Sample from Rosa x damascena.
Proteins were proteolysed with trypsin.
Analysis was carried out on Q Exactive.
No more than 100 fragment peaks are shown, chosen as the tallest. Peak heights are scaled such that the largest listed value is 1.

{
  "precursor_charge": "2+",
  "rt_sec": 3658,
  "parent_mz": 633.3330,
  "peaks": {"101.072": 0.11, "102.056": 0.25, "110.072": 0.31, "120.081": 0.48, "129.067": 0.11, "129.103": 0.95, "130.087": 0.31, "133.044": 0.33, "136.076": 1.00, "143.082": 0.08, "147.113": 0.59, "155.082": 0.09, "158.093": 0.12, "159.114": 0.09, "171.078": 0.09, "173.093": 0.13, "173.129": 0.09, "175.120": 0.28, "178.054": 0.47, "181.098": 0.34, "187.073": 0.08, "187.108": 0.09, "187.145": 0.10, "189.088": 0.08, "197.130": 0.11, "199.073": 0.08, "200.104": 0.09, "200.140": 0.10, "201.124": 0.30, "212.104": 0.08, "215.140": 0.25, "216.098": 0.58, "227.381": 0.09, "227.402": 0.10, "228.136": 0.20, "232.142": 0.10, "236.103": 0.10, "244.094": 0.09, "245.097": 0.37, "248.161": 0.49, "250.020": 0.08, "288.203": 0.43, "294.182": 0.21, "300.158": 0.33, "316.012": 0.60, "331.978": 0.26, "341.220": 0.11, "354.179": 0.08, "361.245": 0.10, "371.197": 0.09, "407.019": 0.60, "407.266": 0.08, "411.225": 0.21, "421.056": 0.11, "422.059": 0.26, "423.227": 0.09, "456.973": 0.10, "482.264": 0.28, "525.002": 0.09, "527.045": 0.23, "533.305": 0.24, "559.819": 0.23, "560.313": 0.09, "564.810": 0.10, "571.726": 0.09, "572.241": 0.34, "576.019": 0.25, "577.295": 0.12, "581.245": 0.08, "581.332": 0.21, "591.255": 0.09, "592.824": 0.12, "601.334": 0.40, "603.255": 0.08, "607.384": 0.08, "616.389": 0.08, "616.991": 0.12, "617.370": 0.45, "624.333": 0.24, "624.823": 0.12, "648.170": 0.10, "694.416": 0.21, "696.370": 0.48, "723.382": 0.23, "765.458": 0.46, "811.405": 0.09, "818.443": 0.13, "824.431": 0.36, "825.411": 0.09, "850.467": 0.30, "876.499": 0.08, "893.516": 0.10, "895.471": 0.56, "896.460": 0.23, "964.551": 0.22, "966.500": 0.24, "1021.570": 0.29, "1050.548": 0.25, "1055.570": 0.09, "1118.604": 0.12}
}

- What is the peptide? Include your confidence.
  M[Oxidation]PGAQAIVAYTK, 0.98

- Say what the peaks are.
  immonium Q = 101.072; y1-H2O = 129.103; y1-NH3 = 130.087; immonium Y = 136.076; y1 = 147.113; b2-CH4SO = 181.098; b2 = 245.097; y2 = 248.161; int PGAQ = 354.179; y3 = 411.225; y4 = 482.264; y11^2 = 559.819; y5 = 581.332; prec-CH4SO^2 = 601.334; prec-H2O^2 = 624.333; prec-NH3^2 = 624.823; y6 = 694.416; y7 = 765.458; y8-NH3 = 876.499; y8 = 893.516; y9 = 964.551; y10 = 1021.570
Further peaks fit a co-eluting peptide: TNAENEFVTIK (2+, m/z 633.32): b2 = 216.098; y3 = 361.245; y5 = 607.384; y7 = 850.467; y9 = 1050.548